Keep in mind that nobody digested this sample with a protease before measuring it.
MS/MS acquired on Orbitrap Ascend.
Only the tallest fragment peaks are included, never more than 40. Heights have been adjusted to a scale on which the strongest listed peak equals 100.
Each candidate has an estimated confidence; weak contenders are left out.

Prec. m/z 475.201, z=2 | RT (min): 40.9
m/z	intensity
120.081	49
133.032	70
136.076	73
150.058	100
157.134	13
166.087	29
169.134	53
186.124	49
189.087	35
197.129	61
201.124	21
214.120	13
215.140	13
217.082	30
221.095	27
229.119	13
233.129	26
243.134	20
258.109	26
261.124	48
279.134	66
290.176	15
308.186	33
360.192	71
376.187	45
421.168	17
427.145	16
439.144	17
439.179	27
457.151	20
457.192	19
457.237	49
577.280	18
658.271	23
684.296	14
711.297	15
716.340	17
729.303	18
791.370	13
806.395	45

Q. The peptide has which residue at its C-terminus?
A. Methionine, i.e. M.

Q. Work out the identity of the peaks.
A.
| m/z | ion |
|---|---|
| 150.06 | y1 |
| 186.12 | a2 |
| 214.12 | b2 |
| 221.10 | y2 |
| 658.27 | b6 |
| 711.30 | b7-H2O |
| 729.30 | b7 |

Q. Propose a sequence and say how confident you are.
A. NVEEADAAM (99%)